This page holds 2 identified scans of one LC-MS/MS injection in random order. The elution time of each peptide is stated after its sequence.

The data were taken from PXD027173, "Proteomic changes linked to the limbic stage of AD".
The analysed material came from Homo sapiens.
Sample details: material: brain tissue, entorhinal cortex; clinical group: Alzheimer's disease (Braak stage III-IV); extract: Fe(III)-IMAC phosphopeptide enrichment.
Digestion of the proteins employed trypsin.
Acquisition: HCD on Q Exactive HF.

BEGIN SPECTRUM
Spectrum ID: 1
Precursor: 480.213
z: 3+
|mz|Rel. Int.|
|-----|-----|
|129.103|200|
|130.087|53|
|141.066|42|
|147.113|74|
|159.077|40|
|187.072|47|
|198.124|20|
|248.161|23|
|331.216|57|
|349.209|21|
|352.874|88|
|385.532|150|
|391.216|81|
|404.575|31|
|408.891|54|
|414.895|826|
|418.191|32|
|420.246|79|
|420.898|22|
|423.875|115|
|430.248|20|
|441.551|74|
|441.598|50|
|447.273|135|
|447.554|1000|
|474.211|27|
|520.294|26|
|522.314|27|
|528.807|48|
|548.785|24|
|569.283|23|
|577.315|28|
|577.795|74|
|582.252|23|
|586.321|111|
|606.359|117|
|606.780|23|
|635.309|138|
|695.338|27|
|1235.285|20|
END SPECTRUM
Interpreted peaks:
- 147.113: y1 +K
- 248.161: y2 +T
- 349.209: y3 +T
- 420.246: y4 +A
- 331.216: y6^2 +LK
- 418.191: y10^3
- 187.072: b2 +AD
- 129.103: y1-H2O
- 130.087: y1-NH3
- 430.248: y8-H3PO4^2
- 577.795: y10-H3PO4^2
- 635.309: y11-H3PO4^2
- 159.077: a2
- 447.554: precursor-H3PO4^3
- 474.211: precursor-H2O^3
Suggested sequence: ADS[+79.9663]KES[+79.9663]LKATTK
Probability correct: 99%
RT (min): 16.9

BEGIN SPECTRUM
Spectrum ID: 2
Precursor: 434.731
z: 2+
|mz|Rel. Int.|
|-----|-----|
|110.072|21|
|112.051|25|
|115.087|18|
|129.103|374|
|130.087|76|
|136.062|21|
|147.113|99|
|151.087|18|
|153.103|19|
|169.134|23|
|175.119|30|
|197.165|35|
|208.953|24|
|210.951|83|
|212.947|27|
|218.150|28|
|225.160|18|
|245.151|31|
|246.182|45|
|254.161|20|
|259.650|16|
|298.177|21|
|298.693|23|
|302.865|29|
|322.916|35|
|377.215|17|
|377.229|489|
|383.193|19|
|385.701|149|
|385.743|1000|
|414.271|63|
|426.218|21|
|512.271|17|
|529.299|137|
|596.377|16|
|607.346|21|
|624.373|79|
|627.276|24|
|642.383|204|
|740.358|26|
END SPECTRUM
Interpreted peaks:
- 147.113: y1 +K
- 246.182: y2 +V
- 627.276: y5 +DVS[+79.9663]
- 740.358: y6 +L
- 129.103: y1-H2O
- 130.087: y1-NH3
- 414.271: y4-H3PO4
- 529.299: y5-H3PO4
- 642.383: y6-H3PO4
- 225.160: b2-NH3
- 624.373: b6-H3PO4
- 385.743: precursor-H3PO4^2
- 426.218: precursor-NH3^2
Suggested sequence: KLDVS[+79.9663]VK
Probability correct: 99%
RT (min): 28.8